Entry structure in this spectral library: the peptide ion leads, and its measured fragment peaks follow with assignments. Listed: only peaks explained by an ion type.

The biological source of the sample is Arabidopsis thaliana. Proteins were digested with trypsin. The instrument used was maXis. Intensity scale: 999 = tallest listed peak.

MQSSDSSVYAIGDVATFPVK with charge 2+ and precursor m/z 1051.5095
260.1068;57 = b2
343.2321;296 = y3
347.1385;57 = b3
490.3032;179 = y4
549.1955;140 = b5
591.3491;241 = y5
636.2230;53 = b6
705.2432;123 = b7-H2O
723.2660;103 = b7
761.4485;67 = y7
804.3254;271 = b8-H2O
822.3288;209 = b8
876.4843;93 = y8
933.5032;999 = y9
985.3916;187 = b9
1042.5017;218 = p-H2O++
1046.5869;385 = y10
1056.4243;135 = b10
1117.6198;338 = y11
1169.5153;320 = b11
1280.6857;808 = y12
1379.7598;137 = y13
1440.6281;61 = b14
1466.7885;72 = y14
Posterior probability: 99%

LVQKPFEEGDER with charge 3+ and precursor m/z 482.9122
304.1624;999 = y2
419.1962;377 = y3
441.1829;204 = y7++
476.2064;286 = y4
605.2474;206 = y5
881.3690;251 = y7
978.4177;920 = y8
Posterior probability: 99%